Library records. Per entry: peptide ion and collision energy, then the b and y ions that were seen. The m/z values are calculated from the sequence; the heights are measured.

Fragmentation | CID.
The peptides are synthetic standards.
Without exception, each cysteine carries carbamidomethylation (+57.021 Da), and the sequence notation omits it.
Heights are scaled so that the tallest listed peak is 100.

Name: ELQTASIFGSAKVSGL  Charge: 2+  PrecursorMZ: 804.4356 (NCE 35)
243.134 1 b2
276.155 17 y3
371.193 5 b3
375.224 15 y4
433.243 1 y9^2+
472.240 3 b4
503.319 29 y5
533.301 2 y11^2+
543.277 20 b5
574.356 21 y6
619.343 1 y13^2+
630.309 8 b6
661.388 23 y7
666.862 8 b13^2+
683.372 21 y14^2+
710.378 47 b14^2+
718.409 83 y8
738.888 26 b15^2+
739.914 8 y15^2+
743.393 12 b7
865.478 100 y9
890.462 18 b8
947.483 7 b9
978.562 22 y10
1034.515 7 b10
1065.594 59 y11
1105.552 11 b11
1136.631 12 y12
1233.647 15 b12
1237.679 17 y13
1332.716 42 b13
1365.737 2 y14
1419.748 4 b14
1476.769 1 b15
1478.821 1 y15

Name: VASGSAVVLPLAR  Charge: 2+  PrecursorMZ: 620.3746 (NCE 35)
175.119 1 y1
246.156 1 y2
258.145 2 b3
315.166 1 b4
334.726 1 y6^2+
359.240 1 y3
384.261 9 y7^2+
402.198 8 b5
456.293 96 y4
463.295 1 y9^2+
473.235 21 b6
491.806 1 y10^2+
535.322 10 y11^2+
569.377 70 y5
572.304 38 b7
668.445 100 y6
671.372 31 b8
767.514 66 y7
784.456 46 b9
838.551 20 y8
881.509 1 b10
925.583 6 y9
982.604 4 y10
994.593 1 b11
1065.630 2 b12
1069.636 7 y11
1140.674 1 y12

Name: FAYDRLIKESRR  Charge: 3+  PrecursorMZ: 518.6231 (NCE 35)
166.114 1 y2^2+
175.119 57 y1
209.630 55 y3^2+
219.113 20 b2
274.151 15 y4^2+
327.156 5 b5^2+
331.220 4 y2
338.198 14 y5^2+
382.176 3 b3
394.741 8 y6^2+
418.252 17 y3
440.240 20 b7^2+
451.283 44 y7^2+
497.203 42 b4
504.287 45 b8^2+
529.333 30 y8^2+
547.295 21 y4
568.809 20 b9^2+
586.847 10 y9^2+
612.325 10 b10^2+
653.304 10 b5
668.378 51 y10^2+
675.390 13 y5
690.375 100 b11^2+
703.897 20 y11^2+
766.388 10 b6
788.474 10 y6
879.472 19 b7
901.558 2 y7
1007.567 5 b8
1057.659 1 y8
1136.610 10 b9

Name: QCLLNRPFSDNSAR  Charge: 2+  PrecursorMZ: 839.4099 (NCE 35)
246.156 1 y2
289.096 3 b2
333.188 2 y3
402.181 5 b3
447.209 100 y8^2+
447.231 100 y4
515.265 1 b4
515.269 1 b8^2+
525.260 3 y9^2+
558.785 2 b9^2+
562.258 4 y5
582.281 4 y10^2+
616.298 5 b10^2+
629.308 3 b5
638.823 4 y11^2+
649.290 6 y6
673.320 2 b11^2+
695.365 6 y12^2+
716.836 4 b12^2+
752.354 8 b13^2+
775.381 100 y13^2+
785.409 36 b6
796.358 19 y7
882.461 1 b7
893.411 47 y8
1029.530 2 b8
1049.512 2 y9
1116.562 4 b9
1163.555 2 y10
1231.589 89 b10
1276.639 1 y11
1432.664 1 b12
1503.701 12 b13
1549.754 1 y13

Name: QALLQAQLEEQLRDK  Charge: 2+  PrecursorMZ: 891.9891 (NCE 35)
262.140 2 y2
313.187 18 b3
418.241 25 y3
426.271 10 b4
459.238 1 y7^2+
515.780 2 y8^2+
531.325 25 y4
554.330 13 b5
579.809 2 y9^2+
615.328 9 y10^2+
625.367 15 b6
659.383 45 y5
679.357 20 y11^2+
735.899 44 y12^2+
753.425 9 b7
761.423 18 b13^2+
788.426 61 y6
792.441 68 y13^2+
818.936 66 b14^2+
827.960 34 y14^2+
866.509 10 b8
917.469 60 y7
995.552 11 b9
1030.553 70 y8
1124.595 11 b10
1158.611 39 y9
1229.648 100 y10
1252.653 8 b11
1357.707 43 y11
1365.737 7 b12
1470.791 23 y12
1521.838 8 b13
1583.875 6 y13
1636.865 10 b14
1654.912 2 y14